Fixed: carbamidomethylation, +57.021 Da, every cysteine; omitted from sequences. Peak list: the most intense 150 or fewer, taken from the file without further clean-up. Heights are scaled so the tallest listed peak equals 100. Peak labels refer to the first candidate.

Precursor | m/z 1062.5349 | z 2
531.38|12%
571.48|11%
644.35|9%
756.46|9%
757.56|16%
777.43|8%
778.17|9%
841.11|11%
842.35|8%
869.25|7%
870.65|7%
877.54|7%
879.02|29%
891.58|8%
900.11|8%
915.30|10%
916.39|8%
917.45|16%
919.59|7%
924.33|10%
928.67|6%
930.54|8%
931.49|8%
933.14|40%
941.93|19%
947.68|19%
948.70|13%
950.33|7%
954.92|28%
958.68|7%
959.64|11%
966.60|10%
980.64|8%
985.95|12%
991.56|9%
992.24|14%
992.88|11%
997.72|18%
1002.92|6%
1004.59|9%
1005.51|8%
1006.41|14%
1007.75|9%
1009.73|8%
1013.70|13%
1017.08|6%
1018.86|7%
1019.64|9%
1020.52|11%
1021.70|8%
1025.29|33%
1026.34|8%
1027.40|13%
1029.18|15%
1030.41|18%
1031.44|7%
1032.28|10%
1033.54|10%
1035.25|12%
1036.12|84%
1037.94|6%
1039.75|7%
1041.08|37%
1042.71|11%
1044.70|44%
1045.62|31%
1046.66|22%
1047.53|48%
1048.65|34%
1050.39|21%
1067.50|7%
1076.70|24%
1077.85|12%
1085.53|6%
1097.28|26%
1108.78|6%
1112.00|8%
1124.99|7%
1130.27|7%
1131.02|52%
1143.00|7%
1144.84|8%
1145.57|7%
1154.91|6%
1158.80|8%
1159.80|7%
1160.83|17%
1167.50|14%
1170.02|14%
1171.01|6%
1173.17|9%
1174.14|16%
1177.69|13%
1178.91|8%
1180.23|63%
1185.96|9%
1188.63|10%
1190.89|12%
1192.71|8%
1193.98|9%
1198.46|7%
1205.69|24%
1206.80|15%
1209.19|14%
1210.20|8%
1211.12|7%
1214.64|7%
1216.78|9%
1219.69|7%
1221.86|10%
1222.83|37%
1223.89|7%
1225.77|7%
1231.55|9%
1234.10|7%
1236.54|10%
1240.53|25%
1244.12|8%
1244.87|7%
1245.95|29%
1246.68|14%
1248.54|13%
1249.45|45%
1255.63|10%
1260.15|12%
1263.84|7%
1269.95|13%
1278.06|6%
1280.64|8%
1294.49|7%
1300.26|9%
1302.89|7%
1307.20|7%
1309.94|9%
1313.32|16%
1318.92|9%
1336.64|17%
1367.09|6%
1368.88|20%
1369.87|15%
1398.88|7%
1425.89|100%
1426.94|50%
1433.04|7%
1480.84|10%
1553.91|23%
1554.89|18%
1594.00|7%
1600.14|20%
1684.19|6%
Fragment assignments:
1425.89 y11
1426.94 y11 iso1
1076.70 y8
1205.69 y9
1553.91 y12
1368.88 y10
947.68 y7
1554.89 y12 iso1
757.56 y6
1369.87 y10 iso1
1206.80 y9 iso1
1177.69 b10
948.70 y7 iso1
1077.85 y8 iso1
531.38 y4
571.48 b5
1480.84 b12
644.35 y5
756.46 b7
891.58 a8
919.59 b8
877.54 y14 2+
1594.00 b13
Sequences that fit:
1. LEQAEKGYEEW[Trp->Kynurenin]LLNEIR (confidence 90%)
Modified residues: oxidation to kynurenine on W11 | Molecular formula: C94H146N24O32 | Error: +0.8 ppm | Bonds covered: 10 of 16 | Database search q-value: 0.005 | Observed mass: 2123.055 Da

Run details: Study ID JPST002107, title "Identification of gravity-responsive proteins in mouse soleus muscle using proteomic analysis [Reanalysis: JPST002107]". Derived from Mus musculus. Cleaved with trypsin. Instrument: LTQ Orbitrap Elite (fragmentation by CID). Fragments were measured at unit resolution, so match them within 0.5 m/z.